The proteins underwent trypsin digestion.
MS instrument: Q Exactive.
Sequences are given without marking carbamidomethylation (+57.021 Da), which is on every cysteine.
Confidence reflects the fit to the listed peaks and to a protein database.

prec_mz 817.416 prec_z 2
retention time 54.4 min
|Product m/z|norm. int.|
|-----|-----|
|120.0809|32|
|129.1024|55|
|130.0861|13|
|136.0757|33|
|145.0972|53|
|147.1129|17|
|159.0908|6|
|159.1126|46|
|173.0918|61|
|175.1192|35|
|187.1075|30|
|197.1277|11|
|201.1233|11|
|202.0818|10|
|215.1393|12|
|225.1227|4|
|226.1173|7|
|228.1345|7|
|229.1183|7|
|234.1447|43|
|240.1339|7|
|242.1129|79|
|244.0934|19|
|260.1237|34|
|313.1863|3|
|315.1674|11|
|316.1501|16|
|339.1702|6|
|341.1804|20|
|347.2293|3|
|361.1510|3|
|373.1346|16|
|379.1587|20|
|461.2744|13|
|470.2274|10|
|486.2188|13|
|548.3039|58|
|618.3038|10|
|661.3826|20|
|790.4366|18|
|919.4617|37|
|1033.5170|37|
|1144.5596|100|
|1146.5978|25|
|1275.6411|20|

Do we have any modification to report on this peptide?
No modification to report.

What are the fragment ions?
y1-H2O 129.1024, y1-NH3 130.0861, a2 145.0972, y1 147.1129, SV-CO internal 159.1126, b2 173.0918, SV internal 187.1075, IS internal 201.1233, SN internal 202.0818, LN internal 228.1345, VE internal 229.1183, y2 234.1447, b3-H2O 242.1129, NE internal 244.0934, b3 260.1237, ISN internal 315.1674, SVE internal 316.1501, b4-H2O 341.1804, y3 347.2293, NEE internal 373.1346, y4 461.2744, b5-H2O 470.2274, ELNE internal 486.2188, y5 548.3039, y6 661.3826, y7 790.4366, y9 1033.5170, y10 1146.5978, y11 1275.6411

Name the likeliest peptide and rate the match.
TASVELNEEISNISK
Match confidence: 99%
Other possibilities: -

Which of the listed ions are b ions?
b2 and b3.